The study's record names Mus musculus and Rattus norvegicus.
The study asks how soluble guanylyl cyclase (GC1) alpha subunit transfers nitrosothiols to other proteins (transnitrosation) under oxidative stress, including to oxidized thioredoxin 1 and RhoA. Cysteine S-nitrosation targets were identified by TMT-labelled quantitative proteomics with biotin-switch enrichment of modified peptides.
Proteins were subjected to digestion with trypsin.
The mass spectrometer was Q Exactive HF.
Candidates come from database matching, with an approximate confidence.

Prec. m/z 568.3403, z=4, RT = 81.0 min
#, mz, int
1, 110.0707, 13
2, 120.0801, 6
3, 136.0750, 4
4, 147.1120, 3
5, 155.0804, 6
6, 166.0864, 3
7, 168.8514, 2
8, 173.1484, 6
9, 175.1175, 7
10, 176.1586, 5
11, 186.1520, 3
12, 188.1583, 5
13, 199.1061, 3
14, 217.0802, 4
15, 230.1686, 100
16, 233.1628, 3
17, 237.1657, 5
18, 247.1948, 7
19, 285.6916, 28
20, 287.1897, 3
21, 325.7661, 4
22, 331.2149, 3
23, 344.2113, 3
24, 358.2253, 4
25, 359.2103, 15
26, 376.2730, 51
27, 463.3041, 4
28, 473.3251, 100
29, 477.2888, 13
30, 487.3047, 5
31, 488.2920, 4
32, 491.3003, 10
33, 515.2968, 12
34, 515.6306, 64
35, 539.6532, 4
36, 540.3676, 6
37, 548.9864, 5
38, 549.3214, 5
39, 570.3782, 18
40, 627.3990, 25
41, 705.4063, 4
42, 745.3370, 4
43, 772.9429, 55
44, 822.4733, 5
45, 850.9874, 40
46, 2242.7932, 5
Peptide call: [+229.1629]-K[+229.1629]K[+229.1629]GPSEDDVGPPK[+229.1629]
Confidence in the match: confident
PTMs: a TMT 6/10/11-plex tag on the N-terminus, a TMT 6/10/11-plex tag on K1, a TMT 6/10/11-plex tag on K2 and a TMT 6/10/11-plex tag on K13
Formula: C90[13C]16H176N20[15N]4O29
Mass error: -5.8 ppm
Bonds covered: 6 of 12
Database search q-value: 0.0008
Precursor neutral mass: 2269.332 Da
Ions assigned: 376.27 (y1+), 473.33 (y2+), 237.17 (y2++), 570.38 (y3+), 285.69 (y3++), 627.40 (y4+), 477.29 (b7+++), 772.94 (b8++), 515.63 (b8+++), 822.47 (b9++), 850.99 (b10++), 155.08 (internal GP), 217.08 (internal SE), 230.17 (intact tag)